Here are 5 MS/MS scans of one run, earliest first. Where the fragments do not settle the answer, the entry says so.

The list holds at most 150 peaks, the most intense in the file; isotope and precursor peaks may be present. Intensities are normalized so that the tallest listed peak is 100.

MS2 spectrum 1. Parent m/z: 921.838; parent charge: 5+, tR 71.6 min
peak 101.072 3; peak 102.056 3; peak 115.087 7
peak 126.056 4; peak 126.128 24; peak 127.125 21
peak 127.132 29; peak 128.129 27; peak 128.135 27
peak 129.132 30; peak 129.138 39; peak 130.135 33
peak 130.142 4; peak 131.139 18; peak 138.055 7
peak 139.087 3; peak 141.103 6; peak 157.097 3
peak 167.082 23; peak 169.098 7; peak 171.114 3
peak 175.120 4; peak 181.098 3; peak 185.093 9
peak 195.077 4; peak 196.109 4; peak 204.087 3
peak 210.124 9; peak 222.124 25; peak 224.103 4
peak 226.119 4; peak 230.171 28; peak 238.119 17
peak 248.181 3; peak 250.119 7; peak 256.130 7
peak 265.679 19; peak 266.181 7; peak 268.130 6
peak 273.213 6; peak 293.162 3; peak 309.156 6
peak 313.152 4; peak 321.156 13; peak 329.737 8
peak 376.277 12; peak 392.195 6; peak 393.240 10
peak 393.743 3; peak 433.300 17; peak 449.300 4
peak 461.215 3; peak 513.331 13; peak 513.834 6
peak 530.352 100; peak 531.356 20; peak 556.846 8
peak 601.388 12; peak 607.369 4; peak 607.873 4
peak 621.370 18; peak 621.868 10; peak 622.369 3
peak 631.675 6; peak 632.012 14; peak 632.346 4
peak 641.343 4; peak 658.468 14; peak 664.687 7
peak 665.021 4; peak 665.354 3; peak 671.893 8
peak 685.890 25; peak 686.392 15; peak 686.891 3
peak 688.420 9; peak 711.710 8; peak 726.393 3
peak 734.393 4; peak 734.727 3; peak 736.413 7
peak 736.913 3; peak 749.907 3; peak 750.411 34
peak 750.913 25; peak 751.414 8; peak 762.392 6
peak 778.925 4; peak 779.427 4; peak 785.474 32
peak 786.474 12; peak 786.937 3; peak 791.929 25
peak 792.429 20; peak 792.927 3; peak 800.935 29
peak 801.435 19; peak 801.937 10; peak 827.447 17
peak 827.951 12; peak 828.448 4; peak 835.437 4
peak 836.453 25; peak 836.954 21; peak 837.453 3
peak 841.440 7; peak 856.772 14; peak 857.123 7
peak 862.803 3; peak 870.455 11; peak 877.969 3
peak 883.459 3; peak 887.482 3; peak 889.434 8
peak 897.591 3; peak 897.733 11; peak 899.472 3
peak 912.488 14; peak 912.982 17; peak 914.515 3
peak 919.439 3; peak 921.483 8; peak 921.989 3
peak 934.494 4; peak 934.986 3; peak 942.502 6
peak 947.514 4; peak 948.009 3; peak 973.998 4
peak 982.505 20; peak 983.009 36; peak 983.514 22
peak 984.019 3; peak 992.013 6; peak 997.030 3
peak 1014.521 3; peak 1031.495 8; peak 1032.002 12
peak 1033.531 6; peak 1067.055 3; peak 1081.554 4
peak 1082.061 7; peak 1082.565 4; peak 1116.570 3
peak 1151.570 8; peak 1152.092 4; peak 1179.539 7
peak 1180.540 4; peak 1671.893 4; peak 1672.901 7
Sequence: [TMT6plex]-AK[TMT6plex]PAAQSEEETATS[Phospho]PAAS[Phospho]PTPQSAERS[Phospho]PSQEPSAPGK[TMT6plex] (unlikely, 25%) or [TMT6plex]-AK[TMT6plex]PAAQSEEETAT[Phospho]SPAAS[Phospho]PTPQSAERS[Phospho]PSQEPSAPGK[TMT6plex] (unlikely, 10%) or [TMT6plex]-AK[TMT6plex]PAAQSEEETATS[Phospho]PAAS[Phospho]PTPQS[Phospho]AERSPSQEPSAPGK[TMT6plex] (unlikely, 10%) or [TMT6plex]-AK[TMT6plex]PAAQSEEETATS[Phospho]PAASPT[Phospho]PQSAERS[Phospho]PSQEPSAPGK[TMT6plex] (unlikely, 5%) or anything else (possible, 50%)
These differ only in where the modification sits.
Fragment ions for the first candidate:
- imm. Q, 101.072
- imm. E, 102.056
- reporter, 126.128
- reporter, 127.125
- reporter, 127.132
- reporter, 128.129
- reporter, 128.135
- reporter, 129.132
- reporter, 129.138
- reporter, 130.135
- reporter, 130.142
- reporter, 131.139
- int PA-CO, 141.103
- int PS-CO, 157.097
- int PS-H2O, 167.082
- int PA, 169.098
- int PS, 185.093
- int PQ, 226.119
- whole tag, 230.171
- int PSA-H2O, 238.119
- int PSA, 256.130
- y3++, 265.679
- y3++ isotope, 266.181
- a1, 273.213
- int PQS, 313.152
- b2++, 329.737
- y1, 376.277
- y6++, 393.240
- y6++ isotope, 393.743
- y2, 433.300
- b5++, 449.300
- b6++, 513.331
- b6++ isotope, 513.834
- y3, 530.352
- y3 isotope, 531.356
- b7++, 556.846
- y4, 601.388
- b8++, 621.370
- b8++ isotope, 621.868
- b8++ 2nd isotope, 622.369
- b2, 658.468
- b9++, 685.890
- b9++ isotope, 686.392
- b9++ 2nd isotope, 686.891
- y5, 688.420
- y12-H3PO4++, 726.393
- b10++, 750.411
- b10++ isotope, 750.913
- b10++ 2nd isotope, 751.414
- y6, 785.474
- y6 isotope, 786.474
- b11-H2O++, 791.929
- b11-H2O++ isotope, 792.429
- b11-H2O++ 2nd isotope, 792.927
- b11++, 800.935
- b11++ isotope, 801.435
- b11++ 2nd isotope, 801.937
- b12-H2O++, 827.447
- b12-H2O++ isotope, 827.951
- b12-H2O++ 2nd isotope, 828.448
- b12++, 836.453
- b12++ isotope, 836.954
- b12++ 2nd isotope, 837.453
- b13-H2O++, 877.969
- b5, 897.591
- y7, 914.515
- y17-H3PO4++, 982.505
- y17-H3PO4++ isotope, 983.009
- y17-H3PO4++ 2nd isotope, 983.514
- y17-H3PO4++ 3rd isotope, 984.019
- y17++, 1031.495
- y17++ isotope, 1032.002
- y19-H3PO4++, 1081.554
- y19-H3PO4++ isotope, 1082.061
- y19-H3PO4++ 2nd isotope, 1082.565
- b12, 1671.893
- b12 isotope, 1672.901

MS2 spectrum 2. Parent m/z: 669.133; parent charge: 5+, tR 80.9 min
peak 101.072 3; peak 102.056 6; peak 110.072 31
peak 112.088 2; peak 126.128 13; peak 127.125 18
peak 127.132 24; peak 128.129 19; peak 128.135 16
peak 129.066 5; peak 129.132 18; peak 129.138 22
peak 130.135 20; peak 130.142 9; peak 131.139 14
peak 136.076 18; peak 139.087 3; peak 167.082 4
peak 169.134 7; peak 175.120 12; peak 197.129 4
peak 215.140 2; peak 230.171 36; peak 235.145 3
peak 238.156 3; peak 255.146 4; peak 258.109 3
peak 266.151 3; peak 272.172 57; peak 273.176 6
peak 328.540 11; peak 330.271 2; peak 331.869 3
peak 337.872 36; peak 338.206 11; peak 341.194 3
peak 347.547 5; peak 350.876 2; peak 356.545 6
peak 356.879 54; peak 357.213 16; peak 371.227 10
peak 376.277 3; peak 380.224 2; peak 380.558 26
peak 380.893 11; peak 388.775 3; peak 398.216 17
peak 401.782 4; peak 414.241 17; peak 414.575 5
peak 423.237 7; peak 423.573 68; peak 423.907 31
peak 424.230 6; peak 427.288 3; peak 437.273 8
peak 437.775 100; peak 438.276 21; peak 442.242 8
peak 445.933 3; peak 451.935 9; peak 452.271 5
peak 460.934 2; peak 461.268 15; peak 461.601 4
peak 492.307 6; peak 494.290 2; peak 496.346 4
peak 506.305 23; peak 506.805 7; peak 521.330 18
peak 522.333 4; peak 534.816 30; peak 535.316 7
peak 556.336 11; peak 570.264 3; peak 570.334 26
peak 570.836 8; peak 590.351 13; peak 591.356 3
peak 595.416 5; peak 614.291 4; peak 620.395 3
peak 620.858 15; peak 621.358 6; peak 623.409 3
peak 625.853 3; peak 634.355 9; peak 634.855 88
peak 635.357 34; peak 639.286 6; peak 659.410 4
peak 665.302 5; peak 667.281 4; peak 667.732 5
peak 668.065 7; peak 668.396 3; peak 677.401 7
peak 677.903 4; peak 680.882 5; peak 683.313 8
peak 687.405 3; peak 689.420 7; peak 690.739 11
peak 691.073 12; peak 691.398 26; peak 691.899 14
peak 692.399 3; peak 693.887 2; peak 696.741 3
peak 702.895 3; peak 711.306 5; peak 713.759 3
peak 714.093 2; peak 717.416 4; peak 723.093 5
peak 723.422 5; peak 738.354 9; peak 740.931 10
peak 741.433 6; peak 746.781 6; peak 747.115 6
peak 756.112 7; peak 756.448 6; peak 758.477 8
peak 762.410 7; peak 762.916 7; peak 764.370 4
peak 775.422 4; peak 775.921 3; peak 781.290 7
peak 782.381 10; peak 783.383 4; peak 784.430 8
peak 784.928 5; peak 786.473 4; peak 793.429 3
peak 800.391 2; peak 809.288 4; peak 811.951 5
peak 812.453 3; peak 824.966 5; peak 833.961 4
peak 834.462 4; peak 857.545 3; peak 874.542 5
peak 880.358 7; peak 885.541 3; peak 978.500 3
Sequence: [TMT6plex]-AK[TMT6plex]TDHGAEIVYK[TMT6plex]S[Phospho]PVVS[Phospho]GDTS[Phospho]PR (likely, 70%) or [TMT6plex]-AK[TMT6plex]TDHGAEIVY[Phospho]K[TMT6plex]SPVVS[Phospho]GDTS[Phospho]PR (unlikely, 20%)
These differ only in where the modification sits.
Fragment ions for the first candidate:
- int GA-CO, 101.072
- imm. E, 102.056
- imm. H, 110.072
- imm. R-NH3, 112.088
- reporter, 126.128
- reporter, 127.125
- reporter, 127.132
- reporter, 128.129
- reporter, 128.135
- int GA, 129.066
- reporter, 129.132
- reporter, 129.138
- reporter, 130.135
- reporter, 130.142
- reporter, 131.139
- imm. Y, 136.076
- int PV-CO, 169.134
- y1, 175.120
- int PV, 197.129
- whole tag, 230.171
- y2-NH3, 255.146
- int GAE, 258.109
- y2, 272.172
- y2 isotope, 273.176
- b5+++, 337.872
- b5+++ isotope, 338.206
- y3-H3PO4, 341.194
- b6+++, 356.879
- b6+++ isotope, 357.213
- b7+++, 380.558
- b7+++ isotope, 380.893
- b8+++, 423.573
- b8+++ isotope, 423.907
- b4++, 437.775
- b4++ isotope, 438.276
- y4-H3PO4, 442.242
- b9+++, 461.268
- b9+++ isotope, 461.601
- b10+++, 494.290
- b5++, 506.305
- b5++ isotope, 506.805
- int YK[TMT6plex], 521.330
- int YK[TMT6plex] isotope, 522.333
- b6++, 534.816
- b6++ isotope, 535.316
- b7++, 570.334
- b7++ isotope, 570.836
- y6-H3PO4, 614.291
- int VYK[TMT6plex], 620.395
- b8-H2O++, 625.853
- b8++, 634.855
- b8++ isotope, 635.357
- b9++, 691.398
- b9++ isotope, 691.899
- b9++ 2nd isotope, 692.399
- b10++, 740.931
- b10++ isotope, 741.433
- y7-H3PO4, 781.290
- b4, 874.542
- y8-H3PO4, 880.358

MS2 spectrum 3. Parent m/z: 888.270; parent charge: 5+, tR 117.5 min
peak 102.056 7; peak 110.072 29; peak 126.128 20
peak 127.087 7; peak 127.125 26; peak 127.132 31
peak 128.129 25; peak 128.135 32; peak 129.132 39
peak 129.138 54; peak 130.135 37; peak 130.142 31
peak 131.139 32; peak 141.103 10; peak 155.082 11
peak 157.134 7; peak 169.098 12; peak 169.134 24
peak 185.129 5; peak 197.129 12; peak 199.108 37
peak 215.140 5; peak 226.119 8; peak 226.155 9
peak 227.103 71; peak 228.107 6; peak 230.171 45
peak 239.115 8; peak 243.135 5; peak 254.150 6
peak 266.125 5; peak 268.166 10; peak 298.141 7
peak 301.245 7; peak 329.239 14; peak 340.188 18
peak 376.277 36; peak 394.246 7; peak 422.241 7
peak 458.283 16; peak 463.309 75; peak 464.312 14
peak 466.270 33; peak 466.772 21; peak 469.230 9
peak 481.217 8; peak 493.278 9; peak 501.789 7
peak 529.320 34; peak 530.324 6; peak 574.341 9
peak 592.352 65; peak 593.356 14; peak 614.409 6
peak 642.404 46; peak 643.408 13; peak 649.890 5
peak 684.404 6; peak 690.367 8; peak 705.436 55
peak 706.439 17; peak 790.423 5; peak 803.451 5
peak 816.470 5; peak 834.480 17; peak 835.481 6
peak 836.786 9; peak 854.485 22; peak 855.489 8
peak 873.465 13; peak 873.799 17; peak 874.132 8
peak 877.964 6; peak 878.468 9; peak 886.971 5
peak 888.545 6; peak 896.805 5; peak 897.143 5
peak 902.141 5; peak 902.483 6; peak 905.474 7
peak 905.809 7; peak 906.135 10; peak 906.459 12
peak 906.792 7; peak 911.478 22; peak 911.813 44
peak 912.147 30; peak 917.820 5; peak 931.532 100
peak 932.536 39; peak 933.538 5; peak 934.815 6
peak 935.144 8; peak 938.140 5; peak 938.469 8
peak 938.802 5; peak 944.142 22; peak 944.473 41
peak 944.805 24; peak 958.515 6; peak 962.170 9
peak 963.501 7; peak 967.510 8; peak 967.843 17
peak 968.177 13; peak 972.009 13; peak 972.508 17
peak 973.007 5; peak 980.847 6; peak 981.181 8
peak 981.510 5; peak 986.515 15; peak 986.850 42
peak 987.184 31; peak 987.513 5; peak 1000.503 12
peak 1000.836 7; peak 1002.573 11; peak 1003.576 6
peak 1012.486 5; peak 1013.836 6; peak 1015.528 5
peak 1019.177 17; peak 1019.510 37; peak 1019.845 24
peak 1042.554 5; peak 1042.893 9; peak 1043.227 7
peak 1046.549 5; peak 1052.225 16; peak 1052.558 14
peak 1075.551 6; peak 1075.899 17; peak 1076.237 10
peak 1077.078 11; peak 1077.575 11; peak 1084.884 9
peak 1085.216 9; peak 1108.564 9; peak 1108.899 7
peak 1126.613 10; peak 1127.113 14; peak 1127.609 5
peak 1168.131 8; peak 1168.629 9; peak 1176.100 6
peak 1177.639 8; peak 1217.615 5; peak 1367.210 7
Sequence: [TMT6plex]-VEAIPN[Deamidated]S[Phospho]K[TMT6plex]SEEETSPLVTHQNPAGPVAIAPELESK[TMT6plex] (probable, 90%)
Stretches of unproven order: P5-N6, S7-N21, P22-G24, P25-I28
Fragment ions:
- imm. E, 102.056
- imm. H, 110.072
- reporter, 126.128
- int GP-CO, 127.087
- reporter, 127.125
- reporter, 127.132
- reporter, 128.129
- reporter, 128.135
- reporter, 129.132
- reporter, 129.138
- reporter, 130.135
- reporter, 130.142
- reporter, 131.139
- int PA-CO, 141.103
- int GP, 155.082
- int AI-CO, 157.134
- int PA, 169.098
- int PV-CO, 169.134
- int AI, 185.129
- int PV, 197.129
- int PE-CO, 199.108
- int EL-CO, 215.140
- int PAG, 226.119
- int PE, 227.103
- int PE isotope, 228.107
- whole tag, 230.171
- int TH, 239.115
- int EL, 243.135
- int GPV, 254.150
- int HQ, 266.125
- int PVA, 268.166
- int APE, 298.141
- a1, 301.245
- b1, 329.239
- int PEL, 340.188
- y1, 376.277
- int PAGPV, 422.241
- b2, 458.283
- y2, 463.309
- y2 isotope, 464.312
- y6++, 466.270
- y6++ isotope, 466.772
- int PELE, 469.230
- int THQN, 481.217
- y7-NH3++, 493.278
- y7++, 501.789
- b3, 529.320
- b3 isotope, 530.324
- y3-H2O, 574.341
- y3, 592.352
- y3 isotope, 593.356
- a4, 614.409
- b4, 642.404
- b4 isotope, 643.408
- b9-H3PO4++, 684.404
- y4, 705.436
- y4 isotope, 706.439
- y5-H2O, 816.470
- y5, 834.480
- y5 isotope, 835.481
- b6, 854.485
- b6 isotope, 855.489
- b12-H3PO4++, 877.964
- b12-H3PO4++ isotope, 878.468
- y6, 931.532
- y6 isotope, 932.536
- y6 2nd isotope, 933.538
- b21+++, 944.142
- b21+++ isotope, 944.473
- b21+++ 2nd isotope, 944.805
- b14-H3PO4++, 972.009
- b14-H3PO4++ isotope, 972.508
- b14-H3PO4++ 2nd isotope, 973.007
- y7, 1002.573
- y7 isotope, 1003.576
- b24+++, 1019.177
- b24+++ isotope, 1019.510
- b24+++ 2nd isotope, 1019.845
- b16-H3PO4++, 1077.078
- b16-H3PO4++ isotope, 1077.575
- b17-H3PO4++, 1126.613
- b17-H3PO4++ isotope, 1127.113
- b17-H3PO4++ 2nd isotope, 1127.609
- b18-NH3++, 1217.615

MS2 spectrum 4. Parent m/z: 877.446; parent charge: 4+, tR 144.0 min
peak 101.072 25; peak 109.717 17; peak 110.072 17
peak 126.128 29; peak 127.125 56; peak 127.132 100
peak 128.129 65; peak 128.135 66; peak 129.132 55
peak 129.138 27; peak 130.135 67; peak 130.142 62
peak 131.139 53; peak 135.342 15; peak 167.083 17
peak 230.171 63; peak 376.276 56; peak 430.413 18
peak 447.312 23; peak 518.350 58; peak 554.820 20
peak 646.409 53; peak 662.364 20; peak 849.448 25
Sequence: [TMT6plex]-ARPSQLPEQSSSAQQNGSVSDIS[Phospho]PVQAAK[TMT6plex] selected as M+1 (unlikely, 20%) or [TMT6plex]-ARPSQLPEQSS[Phospho]SAQQN[Deamidated]GSVSDISPVQAAK[TMT6plex] (unlikely, 15%) or [TMT6plex]-ARPSQLPEQSSSAQQNGS[Phospho]VSDISPVQAAK[TMT6plex] selected as M+1 (unlikely, 5%) or [TMT6plex]-ARPSQLPEQSSSAQQNGSVS[Phospho]DISPVQAAK[TMT6plex] selected as M+1 (unlikely, 5%) or anything else (possible, 55%)
Fragment ions for the first candidate:
- imm. Q, 101.072
- reporter, 126.128
- reporter, 127.125
- reporter, 127.132
- reporter, 128.129
- reporter, 128.135
- reporter, 129.132
- reporter, 129.138
- reporter, 130.135
- reporter, 130.142
- reporter, 131.139
- whole tag, 230.171
- y1, 376.276
- y2, 447.312
- y3, 518.350
- b8++, 554.820
- y4, 646.409
- b10++, 662.364

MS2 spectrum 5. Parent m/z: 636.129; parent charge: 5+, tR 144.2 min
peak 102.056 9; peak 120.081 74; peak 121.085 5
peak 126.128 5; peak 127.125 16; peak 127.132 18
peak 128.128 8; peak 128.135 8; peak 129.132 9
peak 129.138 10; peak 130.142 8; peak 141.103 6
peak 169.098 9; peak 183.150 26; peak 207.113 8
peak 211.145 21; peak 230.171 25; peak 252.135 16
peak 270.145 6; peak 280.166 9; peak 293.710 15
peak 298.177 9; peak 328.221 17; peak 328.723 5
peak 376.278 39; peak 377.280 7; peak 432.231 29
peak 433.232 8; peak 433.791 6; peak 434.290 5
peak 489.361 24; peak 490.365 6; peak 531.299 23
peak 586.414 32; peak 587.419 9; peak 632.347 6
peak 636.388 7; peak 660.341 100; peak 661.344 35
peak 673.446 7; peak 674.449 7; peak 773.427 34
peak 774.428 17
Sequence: [TMT6plex]-SDVEIPATVTAFSFEDDSAPLS[Phospho]PLK[TMT6plex] selected as M+2 (unlikely, 30%) or [TMT6plex]-SDVEIPAT[Phospho]VTAFSFEDDSAPLSPLK[TMT6plex] selected as M+2 (unlikely, 20%) or [TMT6plex]-SDVEIPATVTAFSFEDDS[Phospho]APLSPLK[TMT6plex] selected as M+2 (unlikely, 15%) or [TMT6plex]-SDVEIPATVTAFS[Phospho]FEDDSAPLSPLK[TMT6plex] selected as M+2 (unlikely, 15%) or anything else (unlikely, 20%)
These differ only in where the modification sits.
Fragment ions for the first candidate:
- imm. E, 102.056
- imm. F, 120.081
- imm. F isotope, 121.085
- reporter, 126.128
- reporter, 127.125
- reporter, 127.132
- reporter, 128.128
- reporter, 128.135
- reporter, 129.132
- reporter, 129.138
- reporter, 130.142
- int PA-CO, 141.103
- int PA, 169.098
- int IP-CO, 183.150
- int IP, 211.145
- whole tag, 230.171
- int PAT-H2O, 252.135
- int PAT, 270.145
- y3++, 293.710
- y4-H3PO4++, 328.221
- y4-H3PO4++ isotope, 328.723
- y1, 376.278
- y1 isotope, 377.280
- b2, 432.231
- b2 isotope, 433.232
- y2, 489.361
- y2 isotope, 490.365
- b3, 531.299
- y3, 586.414
- y3 isotope, 587.419
- a4, 632.347
- b4, 660.341
- b4 isotope, 661.344
- b5, 773.427
- b5 isotope, 774.428

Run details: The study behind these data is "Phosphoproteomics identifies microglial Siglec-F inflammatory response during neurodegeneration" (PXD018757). The material is from Mus musculus. Recorded for this sample: method: TMT labelled, phosphopeptide enrichment, LC-MS/MS. Digestion enzyme: trypsin. The spectra were recorded with HCD fragmentation.